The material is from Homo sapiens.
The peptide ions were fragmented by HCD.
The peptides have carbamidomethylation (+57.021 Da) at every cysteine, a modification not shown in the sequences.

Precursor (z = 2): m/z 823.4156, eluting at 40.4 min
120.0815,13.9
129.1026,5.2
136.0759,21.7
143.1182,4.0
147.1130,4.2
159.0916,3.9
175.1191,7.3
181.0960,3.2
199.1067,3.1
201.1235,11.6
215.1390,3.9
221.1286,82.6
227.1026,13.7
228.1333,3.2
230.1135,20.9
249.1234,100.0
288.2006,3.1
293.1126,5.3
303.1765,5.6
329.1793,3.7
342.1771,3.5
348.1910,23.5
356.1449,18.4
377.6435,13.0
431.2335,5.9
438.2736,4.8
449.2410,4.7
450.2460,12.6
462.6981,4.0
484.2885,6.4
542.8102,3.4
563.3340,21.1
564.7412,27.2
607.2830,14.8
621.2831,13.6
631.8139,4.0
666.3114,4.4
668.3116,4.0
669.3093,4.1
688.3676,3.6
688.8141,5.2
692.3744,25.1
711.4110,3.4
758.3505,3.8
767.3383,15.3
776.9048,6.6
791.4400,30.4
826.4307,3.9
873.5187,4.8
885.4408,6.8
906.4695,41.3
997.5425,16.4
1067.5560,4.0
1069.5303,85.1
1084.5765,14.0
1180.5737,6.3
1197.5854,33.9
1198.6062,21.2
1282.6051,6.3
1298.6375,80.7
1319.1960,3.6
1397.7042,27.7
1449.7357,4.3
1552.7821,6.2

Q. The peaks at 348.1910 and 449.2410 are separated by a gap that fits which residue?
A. A gap of 101.0500 fits threonine (T), residue mass 101.0477.

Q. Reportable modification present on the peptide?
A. No, there is none to report.

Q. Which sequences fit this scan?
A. TFVTQYDVELFQR
Conf.: 99%

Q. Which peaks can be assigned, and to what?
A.
| m/z | ion |
|---|---|
| 175.1191 | y1 |
| 303.1765 | y2 |
| 450.2460 | y3 |
| 563.3340 | y4 |
| 692.3744 | y5 |
| 791.4400 | y6 |
| 906.4695 | y7 |
| 1069.5303 | y8 |
| 1197.5854 | y9 |
| 1298.6375 | y10 |
| 1397.7042 | y11 |
| 249.1234 | b2 |
| 348.1910 | b3 |
| 449.2410 | b4 |
| 1180.5737 | y9-17 |
| 431.2335 | b4-18 |
| 221.1286 | a2 |
| 201.1235 | internal-VT |
| 230.1135 | internal-TQ |
| 329.1793 | internal-VTQ |
| 120.0815 | imm. F |
| 136.0759 | imm. Y |

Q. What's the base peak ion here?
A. m/z 249.1234: b2, the first 2 residues (TF), charge 1+.

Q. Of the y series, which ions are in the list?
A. y1, y2, y3, y4, y5, y6, y7, y8, y9, y10 and y11.